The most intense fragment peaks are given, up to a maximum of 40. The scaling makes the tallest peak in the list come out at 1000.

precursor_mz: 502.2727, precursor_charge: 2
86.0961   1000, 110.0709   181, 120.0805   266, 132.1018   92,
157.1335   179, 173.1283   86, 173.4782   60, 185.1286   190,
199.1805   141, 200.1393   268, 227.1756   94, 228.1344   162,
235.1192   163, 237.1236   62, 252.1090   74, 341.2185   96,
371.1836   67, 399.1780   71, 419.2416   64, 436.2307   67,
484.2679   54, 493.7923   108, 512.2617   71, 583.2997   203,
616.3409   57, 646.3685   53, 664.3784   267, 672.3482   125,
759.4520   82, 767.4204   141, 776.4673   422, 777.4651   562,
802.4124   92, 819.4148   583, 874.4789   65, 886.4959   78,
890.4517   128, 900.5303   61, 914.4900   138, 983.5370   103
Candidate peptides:
1) LAFGGHIAFA (99%)
PTMs: none
Monoisotopic mass: 1002.5287 Da
Intensity explained: 50%
Organism: Homo sapiens
Peaks accounted for:
y2 237.1236
y7 672.3482
y8 819.4148
y9 890.4517
b2 185.1286
b6 583.2997
b8 767.4204
b9 914.4900
a2 157.1335
a9 886.4959
int GGH 252.1090
int FGGH 399.1780
immonium L/I 86.0961
immonium H 110.0709
immonium F 120.0805

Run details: Organism: Homo sapiens. Sample conditions: run type: fraction series; strain: SK-N-MC expressing HLA-A*02:01; material: cells; health: Ewing sarcoma; treatment: untreated; extract: HLA class I peptides (bb7.2 immunoprecipitation); fraction: 7. Protease treatment was omitted before the peptides were measured. Instrument | Orbitrap Fusion.